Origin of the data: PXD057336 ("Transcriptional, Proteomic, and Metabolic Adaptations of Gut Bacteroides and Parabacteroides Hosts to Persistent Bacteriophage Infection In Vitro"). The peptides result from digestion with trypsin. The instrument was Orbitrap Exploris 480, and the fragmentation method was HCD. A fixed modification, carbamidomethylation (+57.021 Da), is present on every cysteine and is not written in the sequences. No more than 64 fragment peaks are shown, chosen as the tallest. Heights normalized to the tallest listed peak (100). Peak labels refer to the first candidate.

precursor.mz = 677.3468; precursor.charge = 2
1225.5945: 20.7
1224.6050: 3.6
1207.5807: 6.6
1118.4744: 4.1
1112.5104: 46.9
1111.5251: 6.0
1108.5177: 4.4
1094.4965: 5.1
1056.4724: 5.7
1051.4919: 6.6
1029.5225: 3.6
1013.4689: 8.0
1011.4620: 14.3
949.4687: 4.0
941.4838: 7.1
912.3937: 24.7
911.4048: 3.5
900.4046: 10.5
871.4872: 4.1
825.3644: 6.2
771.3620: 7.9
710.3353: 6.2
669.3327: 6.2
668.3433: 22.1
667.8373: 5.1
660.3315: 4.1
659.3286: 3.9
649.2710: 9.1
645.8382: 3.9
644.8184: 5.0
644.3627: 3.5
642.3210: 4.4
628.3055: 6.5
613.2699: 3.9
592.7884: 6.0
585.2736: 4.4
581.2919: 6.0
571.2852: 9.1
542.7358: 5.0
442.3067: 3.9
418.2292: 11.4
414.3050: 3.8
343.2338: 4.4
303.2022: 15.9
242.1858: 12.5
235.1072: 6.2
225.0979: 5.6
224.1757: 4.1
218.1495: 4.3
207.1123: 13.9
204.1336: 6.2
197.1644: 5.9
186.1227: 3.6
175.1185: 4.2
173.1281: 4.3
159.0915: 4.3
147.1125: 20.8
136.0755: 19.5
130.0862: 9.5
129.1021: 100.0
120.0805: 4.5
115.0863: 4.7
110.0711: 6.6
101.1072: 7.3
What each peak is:
- 101.1072: a1+
- 129.1021: y1-H2O+
- 130.0862: y1-NH3+
- 136.0755: immonium Y
- 147.1125: y1+
- 224.1757: b2-H2O+
- 242.1858: b2+
- 303.2022: y3+
- 343.2338: b3+
- 414.3050: a4+
- 418.2292: y4+
- 442.3067: b4+
- 581.2919: y5+
- 644.3627: b6+
- 668.3433: parent-H2O++
- 710.3353: y6+
- 825.3644: y7+
- 912.3937: y8+
- 1011.4620: y9+
- 1051.4919: b9+
- 1094.4965: y10-H2O+
- 1108.5177: b10+
- 1112.5104: y10+
- 1207.5807: b11+
- 1225.5945: y11+
Plausible peptides: {"KLTVSDEYN[Deamidated]GVK": 0.99}
Modifications: deamidation on N9; Molecular formula: C59H96N14O22; Calculated monoisotopic mass: 1352.6824 Da; Mass error: -2.4 ppm; Intensity explained: 64%; Bonds covered: 11 of 11; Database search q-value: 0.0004; Protein match: Large ribosomal subunit protein bL34 (rpmH, A0A139KUG8); Residues: 41-52; Protein's organism: Bacteroides intestinalis; Neutral mass: 1352.679 Da; Stretches of unproven order: none